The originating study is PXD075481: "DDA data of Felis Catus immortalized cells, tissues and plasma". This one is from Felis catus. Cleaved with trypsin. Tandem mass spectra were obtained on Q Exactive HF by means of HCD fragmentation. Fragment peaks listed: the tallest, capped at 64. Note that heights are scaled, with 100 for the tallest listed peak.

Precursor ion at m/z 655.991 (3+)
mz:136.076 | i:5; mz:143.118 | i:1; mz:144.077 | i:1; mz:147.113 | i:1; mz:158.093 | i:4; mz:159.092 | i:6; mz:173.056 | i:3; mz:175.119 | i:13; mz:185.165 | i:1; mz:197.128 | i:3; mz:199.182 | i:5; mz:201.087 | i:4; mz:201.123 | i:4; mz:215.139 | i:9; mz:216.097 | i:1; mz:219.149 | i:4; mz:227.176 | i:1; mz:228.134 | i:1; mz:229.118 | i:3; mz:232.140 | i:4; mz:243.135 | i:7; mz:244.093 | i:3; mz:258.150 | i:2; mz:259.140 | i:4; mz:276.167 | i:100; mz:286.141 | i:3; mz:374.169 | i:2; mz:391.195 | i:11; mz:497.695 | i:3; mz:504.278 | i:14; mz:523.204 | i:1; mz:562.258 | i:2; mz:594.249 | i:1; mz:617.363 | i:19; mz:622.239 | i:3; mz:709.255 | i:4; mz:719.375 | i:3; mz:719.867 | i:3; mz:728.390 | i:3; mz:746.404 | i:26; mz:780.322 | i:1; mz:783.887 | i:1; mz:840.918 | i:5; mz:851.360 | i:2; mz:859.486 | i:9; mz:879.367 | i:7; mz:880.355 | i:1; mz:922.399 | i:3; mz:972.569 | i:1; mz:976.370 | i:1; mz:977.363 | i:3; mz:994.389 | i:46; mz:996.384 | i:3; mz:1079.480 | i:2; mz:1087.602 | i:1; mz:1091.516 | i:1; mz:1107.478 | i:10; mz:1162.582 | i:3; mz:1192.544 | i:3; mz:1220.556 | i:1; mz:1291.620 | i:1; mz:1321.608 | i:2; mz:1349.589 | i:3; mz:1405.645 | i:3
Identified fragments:
m/z 175.12: y1 +R
m/z 276.17: y2 +T
m/z 391.20: y3 +D
m/z 504.28: y4 +I
m/z 617.36: y5 +L
m/z 746.40: y6 +E
m/z 859.49: y7 +L
m/z 972.57: y8 +L
m/z 1087.60: y9 +D
m/z 783.89: y13(2+)
m/z 840.92: y14(2+) +N
m/z 173.06: b2 +DG
m/z 286.14: b3 +L
m/z 622.24: b6 +NE[Cation:Na]A
m/z 879.37: b8 +WA
m/z 994.39: b9 +D
m/z 1107.48: b10 +L
m/z 1220.56: b11 +L
m/z 1349.59: b12 +E
m/z 158.09: y1-NH3
m/z 259.14: y2-NH3
m/z 374.17: y3-NH3
m/z 728.39: y6-H2O
m/z 976.37: b9-H2O
m/z 977.36: b9-NH3
m/z 594.25: a6
m/z 1079.48: a10
m/z 1321.61: a12
m/z 199.18: int(LL-CO)
m/z 201.12: int(DL-CO)
m/z 215.14: int(LE-CO)
m/z 227.18: int(LL)
m/z 228.13: int(LN)
m/z 229.12: int(DL)
m/z 243.14: int(LE)
m/z 159.09: imm(W)
Best hit: DGLNEAWADLLELIDTR plus a sodium ion in place of a proton (+21.982 Da), site not determined (0.90)
Observed mass: 1964.951 Da